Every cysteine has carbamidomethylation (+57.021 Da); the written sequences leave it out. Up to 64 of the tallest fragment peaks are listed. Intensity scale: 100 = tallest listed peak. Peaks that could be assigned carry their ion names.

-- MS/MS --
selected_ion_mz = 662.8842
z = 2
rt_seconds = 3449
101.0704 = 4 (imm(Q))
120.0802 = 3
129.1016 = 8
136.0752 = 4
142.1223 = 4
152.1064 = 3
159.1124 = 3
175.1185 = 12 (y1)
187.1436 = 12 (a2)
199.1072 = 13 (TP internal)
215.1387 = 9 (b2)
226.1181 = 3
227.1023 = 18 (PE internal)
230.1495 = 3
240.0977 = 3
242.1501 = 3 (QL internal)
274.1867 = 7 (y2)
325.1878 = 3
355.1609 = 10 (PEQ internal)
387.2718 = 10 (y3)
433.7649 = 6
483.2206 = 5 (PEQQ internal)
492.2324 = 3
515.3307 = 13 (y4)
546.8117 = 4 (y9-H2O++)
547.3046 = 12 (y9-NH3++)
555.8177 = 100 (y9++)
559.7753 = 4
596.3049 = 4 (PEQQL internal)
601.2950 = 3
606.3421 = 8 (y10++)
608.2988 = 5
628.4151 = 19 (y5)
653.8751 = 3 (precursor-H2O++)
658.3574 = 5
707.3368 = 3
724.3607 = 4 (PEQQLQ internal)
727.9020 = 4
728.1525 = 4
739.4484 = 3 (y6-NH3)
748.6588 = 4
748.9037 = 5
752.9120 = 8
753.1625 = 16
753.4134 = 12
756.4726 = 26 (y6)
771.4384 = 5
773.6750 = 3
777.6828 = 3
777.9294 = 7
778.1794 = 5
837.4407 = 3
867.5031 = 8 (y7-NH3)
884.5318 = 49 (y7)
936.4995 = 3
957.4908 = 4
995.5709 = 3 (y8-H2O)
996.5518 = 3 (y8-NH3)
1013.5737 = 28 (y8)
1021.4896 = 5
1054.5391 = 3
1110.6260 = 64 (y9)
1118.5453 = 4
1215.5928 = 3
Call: LTPEQQLQIVR [very strong, 99%]
Modified residues: none; Formula: C58H101N17O18; Calculated mass: 1323.7510 Da; Intensity explained: 74%; Bonds covered: 10 of 10; Protein match: Transmembrane protein (TGME49_213067, S8F5T5); Residues: 326-336; Organism: Toxoplasma gondii

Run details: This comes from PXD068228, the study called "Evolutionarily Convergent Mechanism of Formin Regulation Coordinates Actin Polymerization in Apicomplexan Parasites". Taxon: Toxoplasma gondii ME49. Conditions of this sample: strain: ME49; extract: in-gel tryptic digest. The digestion used trypsin. MS used: Orbitrap Eclipse.